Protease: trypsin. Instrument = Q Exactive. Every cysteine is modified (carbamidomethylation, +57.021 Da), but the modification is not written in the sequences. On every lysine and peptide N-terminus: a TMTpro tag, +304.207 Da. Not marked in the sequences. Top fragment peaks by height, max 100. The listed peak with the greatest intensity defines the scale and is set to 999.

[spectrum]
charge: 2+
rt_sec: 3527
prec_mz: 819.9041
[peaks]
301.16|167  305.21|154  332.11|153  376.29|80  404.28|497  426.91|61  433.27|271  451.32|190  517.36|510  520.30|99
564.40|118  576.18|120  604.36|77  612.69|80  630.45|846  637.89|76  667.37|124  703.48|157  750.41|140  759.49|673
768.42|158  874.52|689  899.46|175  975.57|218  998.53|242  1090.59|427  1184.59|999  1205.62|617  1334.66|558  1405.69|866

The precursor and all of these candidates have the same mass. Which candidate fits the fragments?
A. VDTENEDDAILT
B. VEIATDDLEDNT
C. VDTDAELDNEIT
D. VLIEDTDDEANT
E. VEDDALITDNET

D
Ion matches (b and y): 1 for A, 2 for B, 1 for C, 10 for D and 1 for E.

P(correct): 0.99
Fragment matches: 1405.69 -> b10, 630.45 -> b3, 874.52 -> b5, 759.49 -> b4, 1205.62 -> b8, 1334.66 -> b9, 517.36 -> b2, 404.28 -> b1, 1090.59 -> b7, 975.57 -> b6, 305.21 -> tag ion, 332.11 -> int. DTD, 376.29 -> a1